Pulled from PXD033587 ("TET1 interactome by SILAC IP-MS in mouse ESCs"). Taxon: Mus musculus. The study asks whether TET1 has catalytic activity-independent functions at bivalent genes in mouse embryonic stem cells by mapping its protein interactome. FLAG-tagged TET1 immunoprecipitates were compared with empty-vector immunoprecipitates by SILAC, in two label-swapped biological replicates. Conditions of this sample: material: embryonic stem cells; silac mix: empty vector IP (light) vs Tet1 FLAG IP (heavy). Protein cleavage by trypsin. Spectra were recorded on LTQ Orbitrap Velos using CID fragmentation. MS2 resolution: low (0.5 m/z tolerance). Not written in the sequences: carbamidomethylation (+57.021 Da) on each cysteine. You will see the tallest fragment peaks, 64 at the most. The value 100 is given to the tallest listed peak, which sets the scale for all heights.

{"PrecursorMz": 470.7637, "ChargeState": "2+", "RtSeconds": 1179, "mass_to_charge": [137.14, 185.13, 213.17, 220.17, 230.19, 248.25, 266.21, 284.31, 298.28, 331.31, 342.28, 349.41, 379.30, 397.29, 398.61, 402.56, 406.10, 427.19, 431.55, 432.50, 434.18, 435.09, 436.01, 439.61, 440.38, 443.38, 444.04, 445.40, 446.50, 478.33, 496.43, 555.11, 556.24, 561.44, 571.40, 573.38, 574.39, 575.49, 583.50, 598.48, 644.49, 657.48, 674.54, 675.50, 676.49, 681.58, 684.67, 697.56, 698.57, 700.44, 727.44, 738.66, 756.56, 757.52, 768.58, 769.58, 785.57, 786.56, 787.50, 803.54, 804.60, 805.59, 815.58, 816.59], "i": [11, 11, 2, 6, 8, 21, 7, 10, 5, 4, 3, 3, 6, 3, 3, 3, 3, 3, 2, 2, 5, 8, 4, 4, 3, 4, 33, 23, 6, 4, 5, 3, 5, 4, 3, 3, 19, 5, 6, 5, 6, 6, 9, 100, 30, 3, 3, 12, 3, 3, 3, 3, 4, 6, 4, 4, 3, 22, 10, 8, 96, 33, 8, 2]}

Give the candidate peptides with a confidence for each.
K[Label:13C(6)15N(2)]ETEFLR[Label:13C(6)15N(4)] (prob. 0.99)

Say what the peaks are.
y5+ = 675.50, y6+ = 804.60, y6+ isotope = 805.59, y5+ isotope = 676.49, y3+ = 445.40, y6-H2O+ = 786.56, b2-H2O+ = 248.25, y4+ = 574.39, y1+ = 185.13, b2+ = 266.21, y5-H2O+ = 657.48, y3+ isotope = 446.50, b4+ = 496.43, y2+ = 298.28, y4+ isotope = 575.49, b6+ = 756.56, b4-H2O+ = 478.33

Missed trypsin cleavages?
No.

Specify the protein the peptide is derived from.
Serine/threonine-protein kinase 38 (Stk38, Q91VJ4), residues 72 to 78; it is shared, with other genes numbering 1.